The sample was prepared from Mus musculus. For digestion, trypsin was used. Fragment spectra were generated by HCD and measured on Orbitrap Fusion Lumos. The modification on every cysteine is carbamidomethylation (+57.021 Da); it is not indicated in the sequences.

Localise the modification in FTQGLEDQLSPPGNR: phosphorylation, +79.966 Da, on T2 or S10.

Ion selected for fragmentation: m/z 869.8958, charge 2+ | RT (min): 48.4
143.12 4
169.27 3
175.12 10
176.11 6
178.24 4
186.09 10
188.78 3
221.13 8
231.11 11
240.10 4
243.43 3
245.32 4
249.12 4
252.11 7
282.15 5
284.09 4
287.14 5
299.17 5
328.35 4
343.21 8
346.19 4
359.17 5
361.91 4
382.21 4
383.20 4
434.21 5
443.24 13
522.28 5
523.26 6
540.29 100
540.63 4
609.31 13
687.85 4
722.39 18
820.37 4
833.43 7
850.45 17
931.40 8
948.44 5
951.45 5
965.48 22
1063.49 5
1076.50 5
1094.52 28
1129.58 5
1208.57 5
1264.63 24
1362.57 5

Supporting ion data: b4 at 434.21, y7 at 820.37 and y8 at 948.44. Fit: S10, not T2. FTQGLEDQLS(+79.97)PPGNR, with S10 as the site.

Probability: 0.99
Ions assigned:
y1	175.12
internal QG	186.09
a2	221.13
b2-H2O	231.11
b2	249.12
internal TQG	287.14
internal QGL	299.17
y3	346.19
b3-H2O	359.17
b4	434.21
y4	443.24
y5-NH3	523.26
y5	540.29
y6-H3PO4	609.31
y7-H3PO4	722.39
y7	820.37
y8-H3PO4	850.45
y8-NH3	931.40
y8	948.44
y9-H3PO4	965.48
y10-H3PO4	1094.52
y12-H3PO4	1264.63